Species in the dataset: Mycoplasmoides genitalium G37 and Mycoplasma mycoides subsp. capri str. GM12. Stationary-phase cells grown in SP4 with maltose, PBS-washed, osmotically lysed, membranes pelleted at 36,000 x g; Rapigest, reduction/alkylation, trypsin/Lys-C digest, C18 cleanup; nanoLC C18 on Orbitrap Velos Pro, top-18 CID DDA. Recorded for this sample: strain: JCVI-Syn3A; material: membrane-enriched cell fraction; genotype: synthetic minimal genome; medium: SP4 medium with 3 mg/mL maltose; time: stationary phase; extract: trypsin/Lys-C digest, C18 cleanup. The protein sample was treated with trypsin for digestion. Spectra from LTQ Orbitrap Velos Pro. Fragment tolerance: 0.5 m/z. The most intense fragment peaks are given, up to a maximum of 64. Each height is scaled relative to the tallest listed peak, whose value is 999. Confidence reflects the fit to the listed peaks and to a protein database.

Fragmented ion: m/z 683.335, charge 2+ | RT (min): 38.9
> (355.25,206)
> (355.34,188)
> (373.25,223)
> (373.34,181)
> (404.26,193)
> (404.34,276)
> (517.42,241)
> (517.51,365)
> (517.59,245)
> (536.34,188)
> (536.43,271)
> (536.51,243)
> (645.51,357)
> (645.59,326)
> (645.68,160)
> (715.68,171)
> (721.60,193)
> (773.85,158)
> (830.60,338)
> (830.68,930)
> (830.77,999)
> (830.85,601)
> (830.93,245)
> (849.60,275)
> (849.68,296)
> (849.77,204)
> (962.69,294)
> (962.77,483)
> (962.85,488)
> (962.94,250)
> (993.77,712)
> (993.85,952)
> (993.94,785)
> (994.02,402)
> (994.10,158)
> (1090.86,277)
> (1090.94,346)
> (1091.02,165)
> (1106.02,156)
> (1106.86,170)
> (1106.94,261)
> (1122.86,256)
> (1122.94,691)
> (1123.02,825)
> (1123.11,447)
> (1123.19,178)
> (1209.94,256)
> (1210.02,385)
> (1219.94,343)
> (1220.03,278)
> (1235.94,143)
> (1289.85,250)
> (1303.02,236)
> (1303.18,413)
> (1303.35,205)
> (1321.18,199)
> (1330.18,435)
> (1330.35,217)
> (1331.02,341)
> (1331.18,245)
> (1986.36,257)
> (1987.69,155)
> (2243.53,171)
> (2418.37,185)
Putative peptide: [Carbamidomethyl]-VSEYGQQLQEK
Estimated probability: 85%
Could also be: none
Chemical formula: C58H92N16O22
Calculated mass: 1364.6572 Da
Matched intensity: 32%
Bonds covered: 10 of 10
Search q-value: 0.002
Source protein: Small ribosomal subunit protein uS4 (rpsD, Q6MTW7)
Residues: 48-58
Order not fixed by the main ion series: none
Assigned peaks: 355.34 b3-H2O; 373.25 b3; 404.34 y3; 517.51 y4; 536.43 b4; 645.51 y5; 721.60 b6; 773.85 y6; 830.77 y7; 849.68 b7; 962.85 b8; 993.85 y8; 1090.94 b9; 1123.02 y9; 1210.02 y10; 1219.94 b10